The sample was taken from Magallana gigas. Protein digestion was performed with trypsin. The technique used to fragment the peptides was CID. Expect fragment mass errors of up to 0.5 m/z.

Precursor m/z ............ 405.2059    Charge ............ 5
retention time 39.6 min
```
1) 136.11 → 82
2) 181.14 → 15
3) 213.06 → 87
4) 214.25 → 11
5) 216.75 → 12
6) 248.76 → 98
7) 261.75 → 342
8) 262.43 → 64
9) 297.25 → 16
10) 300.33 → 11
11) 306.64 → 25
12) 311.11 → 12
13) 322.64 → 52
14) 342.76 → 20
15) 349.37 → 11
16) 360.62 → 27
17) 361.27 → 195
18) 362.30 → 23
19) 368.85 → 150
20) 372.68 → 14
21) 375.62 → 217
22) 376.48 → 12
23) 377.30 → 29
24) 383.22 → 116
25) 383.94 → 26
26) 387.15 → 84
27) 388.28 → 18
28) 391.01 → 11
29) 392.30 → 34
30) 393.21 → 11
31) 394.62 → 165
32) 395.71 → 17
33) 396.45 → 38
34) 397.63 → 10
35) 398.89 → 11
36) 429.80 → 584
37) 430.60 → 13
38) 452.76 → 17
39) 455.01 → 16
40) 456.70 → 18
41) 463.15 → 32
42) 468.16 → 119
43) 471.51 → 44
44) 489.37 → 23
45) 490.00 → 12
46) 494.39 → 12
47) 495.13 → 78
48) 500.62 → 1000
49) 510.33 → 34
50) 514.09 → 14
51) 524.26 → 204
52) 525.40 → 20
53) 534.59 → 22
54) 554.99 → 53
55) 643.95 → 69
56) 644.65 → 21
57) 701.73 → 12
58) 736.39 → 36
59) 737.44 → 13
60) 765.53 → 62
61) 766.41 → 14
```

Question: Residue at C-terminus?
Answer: H = histidine.

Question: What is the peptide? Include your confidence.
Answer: RGM[Oxidation]YPDPARPDIDLRPH
Match probability: 99%
Other contenders: none

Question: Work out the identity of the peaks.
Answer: [(261.75, "y4^2"), (643.95, "y11^2"), (429.80, "y11^3"), (468.16, "y12^3"), (500.62, "y13^3"), (361.27, "b3"), (524.26, "b4"), (736.39, "b6"), (368.85, "b6^2"), (392.30, "y3-NH3"), (136.11, "Y immonium"), (362.30, "b3 iso1"), (393.21, "y3-NH3 iso1"), (525.40, "b4 iso1"), (737.44, "b6 iso1")]

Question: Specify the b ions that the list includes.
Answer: b3, b4 and b6.

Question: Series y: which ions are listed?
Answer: y4, y11, y12 and y13.

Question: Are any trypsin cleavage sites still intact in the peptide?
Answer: 1 in total, after R1.